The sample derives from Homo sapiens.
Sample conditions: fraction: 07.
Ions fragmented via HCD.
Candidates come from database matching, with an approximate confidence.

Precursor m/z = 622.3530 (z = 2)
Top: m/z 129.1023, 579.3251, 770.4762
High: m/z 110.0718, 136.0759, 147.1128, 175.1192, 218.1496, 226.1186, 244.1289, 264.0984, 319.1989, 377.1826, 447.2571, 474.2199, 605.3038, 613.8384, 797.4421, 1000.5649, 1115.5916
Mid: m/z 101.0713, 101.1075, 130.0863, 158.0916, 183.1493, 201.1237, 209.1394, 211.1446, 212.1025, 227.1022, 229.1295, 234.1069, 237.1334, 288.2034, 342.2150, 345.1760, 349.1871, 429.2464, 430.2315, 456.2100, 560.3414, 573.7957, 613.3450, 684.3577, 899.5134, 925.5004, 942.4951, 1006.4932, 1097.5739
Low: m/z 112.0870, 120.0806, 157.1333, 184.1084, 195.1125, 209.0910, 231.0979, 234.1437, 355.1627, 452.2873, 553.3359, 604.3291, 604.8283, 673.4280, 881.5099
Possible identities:
- KDTEPLIQTAK [99%]
Calculated mass: 1242.6820 Da
Precursor error: +7.6 ppm
Bond coverage: 10 of 10
From protein: T-complex protein 1 subunit epsilon (CCT5, P48643)
Location: 160-170
Species: Homo sapiens
Neutral mass: 1242.691 Da
Order not fixed by the main ion series: none
Fragment annotation: 101.0713 -> Imm-Q, 101.1075 -> a1, 129.1023 -> y1-H2O, 130.0863 -> y1-NH3, 147.1128 -> y1, 183.1493 -> internal-PL-CO, 201.1237 -> y2-NH3, 211.1446 -> internal-PL, 218.1496 -> y2, 226.1186 -> b2-H2O, 227.1022 -> b2-NH3, 231.0979 -> internal-TE, 244.1289 -> b2, 319.1989 -> y3, 345.1760 -> b3, 429.2464 -> y4-H2O, 430.2315 -> y4-NH3, 447.2571 -> y4, 452.2873 -> internal-PLIQ, 456.2100 -> b4-H2O, 474.2199 -> b4, 553.3359 -> internal-PLIQT, 560.3414 -> y5, 613.3450 -> parent-H2O++, 613.8384 -> parent-NH3++, 673.4280 -> y6, 684.3577 -> b6, 770.4762 -> y7, 797.4421 -> b7, 881.5099 -> y8-H2O, 899.5134 -> y8, 925.5004 -> b8, 1000.5649 -> y9, 1097.5739 -> b10, 1115.5916 -> y10